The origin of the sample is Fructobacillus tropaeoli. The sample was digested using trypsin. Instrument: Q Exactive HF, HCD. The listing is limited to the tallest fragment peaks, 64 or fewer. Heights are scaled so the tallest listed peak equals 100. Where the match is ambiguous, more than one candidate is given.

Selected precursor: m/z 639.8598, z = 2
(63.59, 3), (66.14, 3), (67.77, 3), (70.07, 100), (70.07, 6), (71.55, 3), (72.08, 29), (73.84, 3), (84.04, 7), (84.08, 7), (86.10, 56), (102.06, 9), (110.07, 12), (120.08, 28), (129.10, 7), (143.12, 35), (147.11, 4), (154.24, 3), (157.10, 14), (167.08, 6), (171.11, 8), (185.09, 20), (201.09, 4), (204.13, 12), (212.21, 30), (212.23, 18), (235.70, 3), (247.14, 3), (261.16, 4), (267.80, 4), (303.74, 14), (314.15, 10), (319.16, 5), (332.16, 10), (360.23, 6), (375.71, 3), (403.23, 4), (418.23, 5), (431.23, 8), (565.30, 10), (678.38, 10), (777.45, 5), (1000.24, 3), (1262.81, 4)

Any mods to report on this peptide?
No modifications to list.

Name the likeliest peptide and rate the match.
  GIPSFVLFVDGK [99%]

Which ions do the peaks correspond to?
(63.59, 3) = ?, (66.14, 3) = ?, (67.77, 3) = ?, (70.07, 100) = imm P, (70.07, 6) = ?, (71.55, 3) = ?, (72.08, 29) = imm V, (73.84, 3) = ?, (84.04, 7) = ?, (84.08, 7) = imm K-NH3, (86.10, 56) = imm L/I, (102.06, 9) = ?, (110.07, 12) = ?, (120.08, 28) = imm F, (129.10, 7) = y1-H2O+, (143.12, 35) = a2+, (147.11, 4) = y1+, (154.24, 3) = ?, (157.10, 14) = int(PS-CO), (167.08, 6) = int(PS-H2O), (171.11, 8) = b2+, (185.09, 20) = int(PS), (201.09, 4) = ?, (204.13, 12) = y2+, (212.21, 30) = ?, (212.23, 18) = ?, (235.70, 3) = ?, (247.14, 3) = int(FV), (261.16, 4) = int(LF), (267.80, 4) = ?, (303.74, 14) = ?, (314.15, 10) = int(PSF-H2O), (319.16, 5) = y3+, (332.16, 10) = int(PSF), (360.23, 6) = int(FVL), (375.71, 3) = ?, (403.23, 4) = ?, (418.23, 5) = y4+, (431.23, 8) = int(PSFV), (565.30, 10) = y5+, (678.38, 10) = y6+, (777.45, 5) = y7+, (1000.24, 3) = ?, (1262.81, 4) = ?

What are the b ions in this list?
b2.

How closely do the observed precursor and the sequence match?
Taking 639.8583 as the calculated m/z, the error equals +2.4 ppm.